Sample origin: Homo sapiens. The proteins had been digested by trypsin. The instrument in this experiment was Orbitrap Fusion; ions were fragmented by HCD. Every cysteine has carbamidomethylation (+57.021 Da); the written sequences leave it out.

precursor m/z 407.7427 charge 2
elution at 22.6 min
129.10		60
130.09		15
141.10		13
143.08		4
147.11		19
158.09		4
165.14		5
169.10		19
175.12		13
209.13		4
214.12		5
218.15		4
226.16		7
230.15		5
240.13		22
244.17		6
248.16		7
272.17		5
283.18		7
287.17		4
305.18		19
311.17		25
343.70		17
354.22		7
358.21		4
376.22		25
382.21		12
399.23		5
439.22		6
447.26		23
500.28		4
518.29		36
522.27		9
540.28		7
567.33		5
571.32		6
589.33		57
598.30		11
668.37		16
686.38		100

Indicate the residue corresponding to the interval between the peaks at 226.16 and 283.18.
Measured gap 57.02 versus residue mass 57.02: a match to glycine (G).

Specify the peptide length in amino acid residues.
Residue count: 7.

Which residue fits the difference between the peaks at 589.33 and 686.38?
The gap is 97.05, which matches proline (P), residue mass 97.05.

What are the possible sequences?
KPGQKEK (90%)

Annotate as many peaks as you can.
129.10 [y1-H2O] | 130.09 [y1-NH3] | 147.11 [y1] | 209.13 [b2-NH3] | 226.16 [b2] | 283.18 [b3] | 343.70 [y6(2+)] | 399.23 [precursor-NH3(2+)] | 571.32 [y5-H2O] | 589.33 [y5] | 668.37 [b6] | 686.38 [y6]

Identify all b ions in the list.
b2, b3 and b6.

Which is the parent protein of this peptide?
Hepatoma-derived growth factor-related protein 2 (HDGFL2, Q7Z4V5), residues 426 to 432.

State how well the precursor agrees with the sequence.
Error in ppm: 0.0 (calculated m/z 407.7427).

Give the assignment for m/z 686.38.
The ion y6 gives the peak at m/z 686.38; it corresponds to the last 6 residues (PGQKEK), charge 1+.